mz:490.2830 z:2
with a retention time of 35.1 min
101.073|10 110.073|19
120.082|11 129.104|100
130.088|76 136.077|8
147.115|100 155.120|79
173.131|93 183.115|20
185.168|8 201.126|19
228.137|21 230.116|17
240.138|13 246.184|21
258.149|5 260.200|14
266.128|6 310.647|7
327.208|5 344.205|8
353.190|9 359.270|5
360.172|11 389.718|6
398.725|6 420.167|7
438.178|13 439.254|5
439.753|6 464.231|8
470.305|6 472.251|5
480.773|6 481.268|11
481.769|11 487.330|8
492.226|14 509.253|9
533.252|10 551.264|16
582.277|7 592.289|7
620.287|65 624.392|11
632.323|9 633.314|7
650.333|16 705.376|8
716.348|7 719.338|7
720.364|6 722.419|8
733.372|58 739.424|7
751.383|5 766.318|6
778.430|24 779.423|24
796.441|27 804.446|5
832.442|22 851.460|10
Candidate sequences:
1. KEYADLIK [98%]
Modifications: none; Elemental formula: C45H74N10O14; Precursor error: +13.1 ppm; Intensity explained: 30%; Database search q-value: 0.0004; Neutral mass: 978.551 Da; Residues whose order the peaks leave open: Y3-L6
Peak identities: 129.104 -> y1-H2O | 130.088 -> y1-NH3 | 136.077 -> Imm-Y | 147.115 -> y1 | 240.138 -> b2-H2O | 258.149 -> b2 | 260.200 -> y2 | 470.305 -> y4-H2O | 481.769 -> p-NH3++ | 720.364 -> b6 | 722.419 -> y6 | 851.460 -> y7

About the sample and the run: Recorded for this sample: material: bacterial cells; medium: meat simulation medium; time: exponential growth phase. Proteins were subjected to digestion with trypsin. The instrument was Q Exactive HF-X, and the fragmentation method was HCD.